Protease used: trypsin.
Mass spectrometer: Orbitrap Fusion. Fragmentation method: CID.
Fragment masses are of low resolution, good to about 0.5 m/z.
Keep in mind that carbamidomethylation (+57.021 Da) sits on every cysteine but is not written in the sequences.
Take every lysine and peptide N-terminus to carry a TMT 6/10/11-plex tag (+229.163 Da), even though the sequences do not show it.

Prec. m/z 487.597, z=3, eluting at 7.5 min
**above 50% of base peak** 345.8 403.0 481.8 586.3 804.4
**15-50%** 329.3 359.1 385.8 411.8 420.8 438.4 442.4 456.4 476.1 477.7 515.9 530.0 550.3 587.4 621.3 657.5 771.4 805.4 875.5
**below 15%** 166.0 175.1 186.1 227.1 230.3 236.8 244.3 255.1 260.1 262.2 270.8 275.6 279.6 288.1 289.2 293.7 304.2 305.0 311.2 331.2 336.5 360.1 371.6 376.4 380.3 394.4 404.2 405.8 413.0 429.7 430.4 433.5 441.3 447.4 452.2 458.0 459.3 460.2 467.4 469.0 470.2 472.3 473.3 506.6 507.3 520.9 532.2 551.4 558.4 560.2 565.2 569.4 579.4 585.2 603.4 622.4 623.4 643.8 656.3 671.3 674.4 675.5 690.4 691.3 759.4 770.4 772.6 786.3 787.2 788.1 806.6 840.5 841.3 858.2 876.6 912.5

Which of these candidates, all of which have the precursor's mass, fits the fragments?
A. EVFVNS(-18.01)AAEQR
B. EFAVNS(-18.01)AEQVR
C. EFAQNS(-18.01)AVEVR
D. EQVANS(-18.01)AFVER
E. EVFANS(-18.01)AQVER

D. Compare the matched b and y ions: 6 for A, 7 for B, 6 for C, 17 for D and 8 for E.

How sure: fairly confident, 90%
What each peak is: 175.1 = y1+, 293.7 = b3++, 304.2 = y2+, 329.3 = b4++, 345.8 = y6++, 359.1 = b1+, 360.1 = b1+ M+1, 403.0 = y7++ or y3+, 411.8 = b6-H2O++, 420.8 = b6++, 438.4 = y8++, 447.4 = b7-H2O++, 456.4 = b7++, 459.3 = a2+, 470.2 = b2-NH3+, 481.8 = parent-H2O+++, 530.0 = b8++, 550.3 = y4+, 551.4 = y4+ M+1, 558.4 = a3+, 579.4 = b9++, 586.3 = b3+, 587.4 = b3+ M+1, 621.3 = y5+, 622.4 = y5+ M+1, 643.8 = b10++, 690.4 = y6+, 691.3 = y6+ M+1, 771.4 = b5+, 772.6 = b5+ M+1, 804.4 = y7+, 805.4 = y7+ M+1, 840.5 = b6+, 841.3 = b6+ M+1, 875.5 = y8+, 876.6 = y8+ M+1